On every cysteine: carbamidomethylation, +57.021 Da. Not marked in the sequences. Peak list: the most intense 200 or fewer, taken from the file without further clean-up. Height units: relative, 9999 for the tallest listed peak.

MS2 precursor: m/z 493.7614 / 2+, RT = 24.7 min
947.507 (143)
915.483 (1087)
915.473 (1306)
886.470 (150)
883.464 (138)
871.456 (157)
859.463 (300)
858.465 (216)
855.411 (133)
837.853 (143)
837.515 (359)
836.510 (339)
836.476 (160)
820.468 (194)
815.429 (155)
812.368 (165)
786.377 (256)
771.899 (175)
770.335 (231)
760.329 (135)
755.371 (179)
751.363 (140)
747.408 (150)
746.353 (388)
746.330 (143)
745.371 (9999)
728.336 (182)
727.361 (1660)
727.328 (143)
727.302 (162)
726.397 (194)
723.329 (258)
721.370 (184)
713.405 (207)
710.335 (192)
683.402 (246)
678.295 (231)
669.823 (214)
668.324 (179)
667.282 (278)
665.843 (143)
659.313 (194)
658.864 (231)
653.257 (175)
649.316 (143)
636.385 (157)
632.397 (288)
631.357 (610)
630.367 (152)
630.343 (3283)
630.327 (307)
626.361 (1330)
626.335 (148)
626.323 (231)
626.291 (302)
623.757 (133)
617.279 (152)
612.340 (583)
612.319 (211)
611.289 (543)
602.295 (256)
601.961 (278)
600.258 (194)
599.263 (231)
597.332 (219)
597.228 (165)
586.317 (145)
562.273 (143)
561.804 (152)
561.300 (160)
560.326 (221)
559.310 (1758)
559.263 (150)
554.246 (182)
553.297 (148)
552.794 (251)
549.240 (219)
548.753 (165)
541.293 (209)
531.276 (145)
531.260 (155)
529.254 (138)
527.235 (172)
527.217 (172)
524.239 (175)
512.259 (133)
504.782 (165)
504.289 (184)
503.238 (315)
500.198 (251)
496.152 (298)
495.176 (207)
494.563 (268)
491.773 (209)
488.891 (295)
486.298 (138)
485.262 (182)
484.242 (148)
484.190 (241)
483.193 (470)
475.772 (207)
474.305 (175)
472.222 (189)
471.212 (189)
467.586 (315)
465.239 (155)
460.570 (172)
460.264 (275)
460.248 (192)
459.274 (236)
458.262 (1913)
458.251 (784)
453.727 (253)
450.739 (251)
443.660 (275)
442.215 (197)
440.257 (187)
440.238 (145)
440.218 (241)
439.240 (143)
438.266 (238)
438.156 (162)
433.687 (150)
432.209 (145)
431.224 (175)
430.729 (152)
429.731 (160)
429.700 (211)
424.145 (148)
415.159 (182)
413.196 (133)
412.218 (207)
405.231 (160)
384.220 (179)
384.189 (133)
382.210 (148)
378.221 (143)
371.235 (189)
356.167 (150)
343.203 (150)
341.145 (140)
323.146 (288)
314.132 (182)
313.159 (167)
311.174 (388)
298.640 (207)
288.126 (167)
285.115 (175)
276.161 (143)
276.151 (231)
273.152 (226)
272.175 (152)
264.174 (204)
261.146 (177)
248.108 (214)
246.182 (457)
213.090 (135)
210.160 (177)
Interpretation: AGIDATPDVK
Chance of being right: 99%
Alternatives: none close
Modified residues: none | Formula: C42H71N11O16 | Mass error: +0.2 ppm | Intensity explained: 44% | Bond coverage: 8 of 9 | Source protein: OmpH family outer membrane protein (D1631_04805, A0A3M7LE65) | Position in protein: 152-161 | Neutral mass: 985.508 Da | Residues the ladder does not order: V9-K10
Fragment matches: {"246.18": "y2", "458.26": "y4", "559.31": "y5", "630.34": "y6", "745.37": "y7", "858.47": "y8", "429.73": "y8++", "915.47": "y9", "458.25": "y9++", "529.25": "b6", "626.32": "b7", "343.20": "y3-H2O", "440.26": "y4-H2O", "541.29": "y5-H2O", "612.34": "y6-H2O", "727.36": "y7-H2O", "728.34": "y7-NH3", "723.33": "b8-H2O"}

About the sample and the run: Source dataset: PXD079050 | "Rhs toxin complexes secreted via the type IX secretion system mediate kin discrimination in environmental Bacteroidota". Sampled organism(s): Chryseobacterium nematophagum. The sample: material: culture supernatant (secreted proteins); time: overnight culture; extract: TCA precipitation. Digestion of the proteins employed trypsin. Measurements were performed with timsTOF HT as the instrument.